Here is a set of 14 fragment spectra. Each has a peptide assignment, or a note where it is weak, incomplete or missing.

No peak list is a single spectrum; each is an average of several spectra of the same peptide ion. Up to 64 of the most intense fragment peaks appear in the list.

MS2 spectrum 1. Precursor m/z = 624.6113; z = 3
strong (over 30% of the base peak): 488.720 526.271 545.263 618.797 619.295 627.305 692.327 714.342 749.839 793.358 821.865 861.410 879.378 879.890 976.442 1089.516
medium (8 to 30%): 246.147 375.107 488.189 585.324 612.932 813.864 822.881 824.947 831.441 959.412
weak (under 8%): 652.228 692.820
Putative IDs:
1. NN[Deamidated]GSDFFLDFSTHDVR (confidence 0.95)
PTMs: deamidation on N2
Backbone bonds with an ion: 12 of 15
Peaks accounted for:
mz,ion
375.107,internal-N[Deamidated]GSD
488.720,y8++
526.271,y4
545.263,y9++
618.797,y10++
619.295,y10++ isotope
627.305,y5
692.327,y11++
692.820,y11++ isotope
714.342,y6
749.839,y12++
793.358,y13++
821.865,y14++
861.410,y7
879.378,y15++
879.890,y15++ isotope
959.412,y8-NH3
976.442,y8
1089.516,y9

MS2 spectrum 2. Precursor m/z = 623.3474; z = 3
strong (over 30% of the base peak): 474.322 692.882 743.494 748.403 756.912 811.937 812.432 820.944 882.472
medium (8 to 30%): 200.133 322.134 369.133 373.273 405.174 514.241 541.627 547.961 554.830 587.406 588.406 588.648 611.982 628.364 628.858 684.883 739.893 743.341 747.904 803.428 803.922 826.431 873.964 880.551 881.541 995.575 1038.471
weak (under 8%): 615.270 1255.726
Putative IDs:
1. NLQQEFLDHGVLTLLK (confidence 0.99)
PTMs: none
Backbone bonds with an ion: 11 of 15
Peaks accounted for:
mz,ion
200.133,a2
373.273,y3
405.174,internal-QEF
474.322,y4
554.830,y10++
587.406,y5
628.364,y11++
628.858,y11++ isotope
692.882,y12++
743.494,y7
747.904,y13-H2O++
748.403,y13-NH3++
756.912,y13++
811.937,y14-H2O++
812.432,y14-NH3++
820.944,y14++
880.551,y8
881.541,y8 isotope
995.575,y9
1255.726,y11

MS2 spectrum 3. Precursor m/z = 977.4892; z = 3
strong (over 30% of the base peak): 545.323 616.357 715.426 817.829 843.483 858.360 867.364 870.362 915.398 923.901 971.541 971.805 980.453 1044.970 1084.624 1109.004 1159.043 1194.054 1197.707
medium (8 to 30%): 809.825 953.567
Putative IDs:
1. NDHDIFQTFEGDNTVLLQQVAGDLLK (confidence 0.90)
PTMs: none
Backbone bonds with an ion: 9 of 25
Peaks accounted for:
mz,ion
545.323,y5
616.357,y6
715.426,y7
817.829,b14++
843.483,y8
858.360,b15-H2O++
867.364,b15++
870.362,b7
915.398,b16-NH3++
923.901,b16++
971.541,y9
971.805,precursor-NH3+++
980.453,b17++
1084.624,y10
1197.707,y11

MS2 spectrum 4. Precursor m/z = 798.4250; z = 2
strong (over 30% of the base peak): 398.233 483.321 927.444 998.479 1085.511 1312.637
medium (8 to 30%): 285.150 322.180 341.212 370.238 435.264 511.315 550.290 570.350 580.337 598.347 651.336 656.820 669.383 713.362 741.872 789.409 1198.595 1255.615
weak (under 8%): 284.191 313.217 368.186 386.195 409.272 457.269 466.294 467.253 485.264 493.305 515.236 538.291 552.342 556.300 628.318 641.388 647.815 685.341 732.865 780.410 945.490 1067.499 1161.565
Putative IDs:
1. LGIGGLSAEFTDIFR (confidence 0.99)
PTMs: none
Backbone bonds with an ion: 12 of 14
Peaks accounted for:
mz,ion
284.191,b3
285.150,internal-GIGG
313.217,a4
322.180,y2
341.212,b4
370.238,a5
398.233,b5
435.264,y3
483.321,a6
493.305,b6-H2O
511.315,b6
550.290,y4
570.350,a7
580.337,b7-H2O
598.347,b7
641.388,a8
647.815,y12-H2O++
651.336,y5
656.820,y12++
669.383,b8
713.362,y13++
732.865,y14-H2O++
741.872,y14++
780.410,b9-H2O
789.409,precursor-H2O++
927.444,y7
945.490,b10
998.479,y8
1067.499,y9-H2O
1085.511,y9
1161.565,b12
1198.595,y10
1255.615,y11
1312.637,y12

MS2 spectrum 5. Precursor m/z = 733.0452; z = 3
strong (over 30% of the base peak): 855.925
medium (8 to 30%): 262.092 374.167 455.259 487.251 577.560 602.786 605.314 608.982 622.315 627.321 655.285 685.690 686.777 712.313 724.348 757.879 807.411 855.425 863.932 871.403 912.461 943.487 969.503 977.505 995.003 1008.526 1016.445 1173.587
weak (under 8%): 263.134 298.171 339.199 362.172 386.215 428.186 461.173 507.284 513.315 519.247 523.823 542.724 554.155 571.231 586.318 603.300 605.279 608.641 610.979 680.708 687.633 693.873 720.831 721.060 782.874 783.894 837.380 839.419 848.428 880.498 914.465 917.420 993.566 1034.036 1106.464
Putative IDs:
1. MEILPVDDLDIALHDFVNK (confidence 0.90)
PTMs: none
Backbone bonds with an ion: 8 of 18
Peaks accounted for:
mz,ion
362.172,internal-DFV
374.167,b3
487.251,b4
507.284,y4
586.318,y10++
605.279,y5-NH3
608.641,y16+++
622.315,y5
655.285,internal-PVDDLD
757.879,y13++
807.411,y14++
855.425,y7-NH3
855.925,y15++
912.461,y16++
943.487,y8
1008.526,b9-H2O

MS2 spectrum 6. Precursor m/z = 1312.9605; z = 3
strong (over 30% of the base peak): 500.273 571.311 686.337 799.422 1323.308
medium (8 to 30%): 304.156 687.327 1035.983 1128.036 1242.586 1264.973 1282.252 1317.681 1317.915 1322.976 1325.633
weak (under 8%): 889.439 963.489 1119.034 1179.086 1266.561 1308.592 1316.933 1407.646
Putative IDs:
1. LVTVEEGFPQHGIGAEIC[Carbamidomethyl]MSVVEESFEYLDAPVER (confidence 0.60)
Peaks accounted for:
mz,ion
304.156,y2
500.273,y4
571.311,y5
686.337,y6
799.422,y7
889.439,b17++
1119.034,b21-H2O++
1128.036,b21++
1308.592,y11-NH3
1325.633,y11

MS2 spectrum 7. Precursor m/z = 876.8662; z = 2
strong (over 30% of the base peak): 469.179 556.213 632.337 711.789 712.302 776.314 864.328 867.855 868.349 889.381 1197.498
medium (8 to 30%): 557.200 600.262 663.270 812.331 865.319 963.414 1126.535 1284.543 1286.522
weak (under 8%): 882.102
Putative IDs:
1. MAEHSSFVNSC[Carbamidomethyl]C[Carbamidomethyl]PAR (confidence 0.90)
PTMs: carbamidomethylation on C11 and carbamidomethylation on C12
Backbone bonds with an ion: 5 of 14
Peaks accounted for:
mz,ion
469.179,b4
556.213,b5
663.270,y5
864.328,y7
865.319,y7 isotope
867.855,precursor-H2O++
868.349,precursor-NH3++
889.381,b8
963.414,y8
1197.498,y10
1284.543,y11

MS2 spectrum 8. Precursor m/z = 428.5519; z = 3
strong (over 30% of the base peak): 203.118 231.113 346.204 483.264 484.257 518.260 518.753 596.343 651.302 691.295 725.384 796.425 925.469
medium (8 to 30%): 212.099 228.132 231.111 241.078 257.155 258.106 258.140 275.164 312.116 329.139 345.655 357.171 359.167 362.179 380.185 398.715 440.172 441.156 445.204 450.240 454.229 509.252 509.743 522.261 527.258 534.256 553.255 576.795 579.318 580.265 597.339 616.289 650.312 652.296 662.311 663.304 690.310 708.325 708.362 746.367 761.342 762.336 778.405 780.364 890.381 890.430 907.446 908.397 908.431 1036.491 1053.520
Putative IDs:
1. MVQEAELHAQK (confidence 0.99)
PTMs: none
Backbone bonds with an ion: 9 of 10
Peaks accounted for:
mz,ion
203.118,a2
228.132,internal-VQ
231.113,b2
257.155,y2-H2O
258.106,internal-QE
258.140,y2-NH3
275.164,y2
329.139,internal-QEA
346.204,y3
357.171,internal-VQE
359.167,b3
362.179,internal-ELH-H2O
380.185,internal-ELH
398.715,y7++
450.240,internal-LHAQ
454.229,y8-H2O++
483.264,y4
518.260,y9-H2O++
518.753,y9-NH3++
527.258,y9++
576.795,y10++
579.318,y5-NH3
596.343,y5
597.339,y5 isotope
708.362,y6-NH3
725.384,y6
778.405,y7-H2O
796.425,y7
907.446,y8-H2O
908.431,y8-NH3
925.469,y8
1036.491,y9-NH3
1053.520,y9

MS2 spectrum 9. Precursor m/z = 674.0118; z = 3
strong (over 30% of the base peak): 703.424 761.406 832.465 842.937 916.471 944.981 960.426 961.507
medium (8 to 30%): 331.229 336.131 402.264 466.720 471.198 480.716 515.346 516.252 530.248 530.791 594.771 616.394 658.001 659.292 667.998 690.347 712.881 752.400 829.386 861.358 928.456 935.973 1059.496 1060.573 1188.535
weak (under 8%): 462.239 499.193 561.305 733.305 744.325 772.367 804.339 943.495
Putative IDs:
1. MGFYPHAGVVEESTIAALK (confidence 0.99)
PTMs: none
Backbone bonds with an ion: 16 of 18
Peaks accounted for:
mz,ion
331.229,y3
336.131,b3
402.264,y4
462.239,internal-PHAGV
471.198,a4
480.716,b9++
499.193,b4
515.346,y5
530.248,b10++
530.791,y10++
561.305,internal-PHAGVV
594.771,b11++
616.394,y6
659.292,b12++
667.998,precursor-H2O+++
703.424,y7
712.881,y14++
733.305,b6
744.325,b14-H2O++
752.400,y15-H2O++
761.406,y15++
804.339,b7
832.465,y8
842.937,y16++
861.358,b8
916.471,y17++
935.973,y18-H2O++
943.495,y9-H2O
944.981,y18++
960.426,b9
961.507,y9
1059.496,b10
1060.573,y10
1188.535,b11

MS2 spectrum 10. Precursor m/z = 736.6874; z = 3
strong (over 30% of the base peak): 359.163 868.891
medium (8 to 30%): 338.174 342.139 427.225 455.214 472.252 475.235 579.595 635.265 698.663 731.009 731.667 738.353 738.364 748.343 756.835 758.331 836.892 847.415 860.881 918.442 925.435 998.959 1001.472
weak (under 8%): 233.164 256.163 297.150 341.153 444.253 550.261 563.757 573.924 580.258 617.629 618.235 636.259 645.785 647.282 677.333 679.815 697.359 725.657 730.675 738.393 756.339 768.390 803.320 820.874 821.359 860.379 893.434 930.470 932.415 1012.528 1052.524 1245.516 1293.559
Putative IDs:
1. NPFLPQAFNNM[Oxidation]AVIC[Carbamidomethyl]HYR (confidence 0.99)
PTMs: oxidation on M11 and carbamidomethylation on C15
Backbone bonds with an ion: 13 of 17
From protein: Photosystem I assembly protein Ycf3 (ycf3, P27324)
Peaks accounted for:
mz,ion
297.150,internal-PQA
338.174,y2
341.153,b3-H2O
342.139,b3-NH3
359.163,b3
444.253,a4
455.214,b4-NH3
472.252,b4
475.235,y3
618.235,y4-NH3
635.265,y4
636.259,y4 isotope
647.282,y10++
697.359,b6
698.663,y17+++
730.675,precursor-H2O+++
731.009,precursor-NH3+++
748.343,y5
756.339,y12++
756.835,y12++ isotope
768.390,b7
836.892,y14-CH4SO++
847.415,y6
860.379,y14-NH3++
868.891,y14++
893.434,y15-CH4SO++
918.442,y7
925.435,y15++
998.959,y16++
1001.472,y8-CH4SO
1293.559,y10

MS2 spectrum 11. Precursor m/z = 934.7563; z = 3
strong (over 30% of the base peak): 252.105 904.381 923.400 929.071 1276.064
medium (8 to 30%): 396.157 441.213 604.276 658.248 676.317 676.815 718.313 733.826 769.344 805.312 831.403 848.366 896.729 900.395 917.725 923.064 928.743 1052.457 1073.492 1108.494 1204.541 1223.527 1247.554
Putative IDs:
1. NHGSFDFVFVDADKDNYLNYHER (confidence 0.99)
PTMs: none
Backbone bonds with an ion: 16 of 22
From protein: Caffeoyl-CoA O-methyltransferase 1 (CCOAOMT1, Q9XGD6)
Peaks accounted for:
mz,ion
252.105,b2
396.157,b4
441.213,y3
604.276,y4
658.248,b6
676.317,y10++
676.815,y10++ isotope
718.313,y5
733.826,y11++
769.344,y12++
805.312,b7
831.403,y6
896.729,y22+++
904.381,b8
928.743,precursor-H2O+++
929.071,precursor-NH3+++
1108.494,y8
1223.527,y9
1247.554,y20++
1276.064,y21++

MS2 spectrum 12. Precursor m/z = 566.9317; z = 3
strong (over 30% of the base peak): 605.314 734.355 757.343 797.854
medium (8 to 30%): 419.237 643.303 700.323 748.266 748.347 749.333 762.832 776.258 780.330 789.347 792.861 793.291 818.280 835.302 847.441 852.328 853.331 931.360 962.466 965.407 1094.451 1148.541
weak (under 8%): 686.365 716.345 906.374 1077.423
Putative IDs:
1. NANNHWDLEWMIR (confidence 0.99)
PTMs: none
Backbone bonds with an ion: 11 of 12
Peaks accounted for:
mz,ion
419.237,y3
605.314,y4
643.303,y9++
700.323,y10++
716.345,y5-H2O
734.355,y5
757.343,y11++
762.832,b12++
792.861,y12++
835.302,b7-NH3
847.441,y6
852.328,b7
962.466,y7
965.407,b8
1077.423,b9-NH3
1094.451,b9
1148.541,y8

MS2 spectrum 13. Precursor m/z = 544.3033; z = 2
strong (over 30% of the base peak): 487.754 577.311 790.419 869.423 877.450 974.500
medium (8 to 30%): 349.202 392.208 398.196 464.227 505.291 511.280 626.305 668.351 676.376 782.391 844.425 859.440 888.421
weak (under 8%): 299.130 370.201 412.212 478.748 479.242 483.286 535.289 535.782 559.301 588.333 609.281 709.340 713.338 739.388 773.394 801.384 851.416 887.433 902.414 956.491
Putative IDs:
1. LPSNVLDTTK (confidence 0.99)
PTMs: none
Backbone bonds with an ion: 7 of 9
Peaks accounted for:
mz,ion
299.130,internal-PSN
349.202,y3
398.196,internal-PSNV
412.212,b4
464.227,y4
478.748,y9-H2O++
479.242,y9-NH3++
483.286,a5
487.754,y9++
511.280,b5
535.289,precursor-H2O++
535.782,precursor-NH3++
559.301,y5-H2O
577.311,y5
626.305,internal-PSNVLD
676.376,y6
739.388,b7
773.394,y7-NH3
790.419,y7
859.440,y8-H2O
877.450,y8
956.491,y9-H2O
974.500,y9

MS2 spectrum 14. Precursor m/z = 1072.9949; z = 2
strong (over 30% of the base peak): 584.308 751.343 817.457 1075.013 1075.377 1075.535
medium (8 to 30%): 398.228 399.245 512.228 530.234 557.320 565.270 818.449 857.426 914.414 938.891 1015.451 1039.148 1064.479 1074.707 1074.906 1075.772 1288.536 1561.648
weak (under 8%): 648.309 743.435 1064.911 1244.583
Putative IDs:
1. LGVGAWSWGDTTYWNEFR (confidence 0.90)
PTMs: none
Backbone bonds with an ion: 7 of 17
Peaks accounted for:
mz,ion
398.228,b5
565.270,y4
584.308,b6
751.343,y5
857.426,b8
914.414,y6
1015.451,y7
1064.479,precursor-NH3++
1288.536,y10
1561.648,y12

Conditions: The sample was sourced from Zea mays. The fragmentation method was CID.